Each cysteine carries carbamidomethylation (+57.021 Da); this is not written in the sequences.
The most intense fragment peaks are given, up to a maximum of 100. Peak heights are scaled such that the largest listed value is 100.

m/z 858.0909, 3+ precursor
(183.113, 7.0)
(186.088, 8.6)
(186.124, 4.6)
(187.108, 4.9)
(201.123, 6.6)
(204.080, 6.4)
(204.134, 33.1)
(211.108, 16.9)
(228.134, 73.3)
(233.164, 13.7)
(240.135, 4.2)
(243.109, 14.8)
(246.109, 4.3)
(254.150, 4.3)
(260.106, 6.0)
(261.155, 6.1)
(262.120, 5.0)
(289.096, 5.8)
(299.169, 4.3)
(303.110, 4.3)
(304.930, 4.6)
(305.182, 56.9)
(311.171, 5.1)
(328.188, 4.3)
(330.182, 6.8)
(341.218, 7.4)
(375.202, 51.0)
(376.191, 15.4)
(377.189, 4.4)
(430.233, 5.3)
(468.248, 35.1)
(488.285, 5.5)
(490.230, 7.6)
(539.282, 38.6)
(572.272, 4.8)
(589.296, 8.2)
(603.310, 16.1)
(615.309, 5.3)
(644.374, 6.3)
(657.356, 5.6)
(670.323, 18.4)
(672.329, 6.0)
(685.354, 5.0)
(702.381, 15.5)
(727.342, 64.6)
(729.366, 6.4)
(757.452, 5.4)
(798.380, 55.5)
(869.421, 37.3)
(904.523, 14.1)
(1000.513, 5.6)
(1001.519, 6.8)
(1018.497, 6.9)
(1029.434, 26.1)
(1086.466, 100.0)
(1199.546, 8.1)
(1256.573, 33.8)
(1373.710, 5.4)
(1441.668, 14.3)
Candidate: LNFIDVATGSLGQGLGCAAGMAYTGK
Posterior probability: 0.99
Modified residues: only the fixed ones
Formula: C111H178N30O36S2
Monoisotopic mass: 2571.2461 Da
Mass error: +1.8 ppm
Intensity explained: 80%
Cleavages seen: 16 of 25
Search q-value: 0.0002
Measured neutral mass: 2571.251 Da
Ions assigned:
mz,ion
1086.466,y11
228.134,b2
727.342,y7
305.182,y3
798.380,y8
375.202,b3
539.282,y5
869.421,y9
468.248,y4
1256.573,y13
204.134,y2
670.323,y6
211.108,b2-NH3
603.310,b5
702.381,b6
243.109,internal GQG
186.088,internal GQ
1199.546,y12
490.230,internal NFID
183.113,internal SL-H2O
1001.519,b10-H2O iso1
201.123,internal SL
260.106,internal AGM
289.096,internal GCA
1000.513,b10-H2O
488.285,b4
1373.710,b14
685.354,b6-NH3
262.120,internal NF
187.108,y2-NH3
186.124,y2-H2O
303.110,internal CAA
246.109,internal TGS
299.169,internal LGQ
328.188,internal IDV

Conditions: The sample comes from Dreissena polymorpha. Proteolysis was carried out with trypsin. Spectra from Q Exactive HF.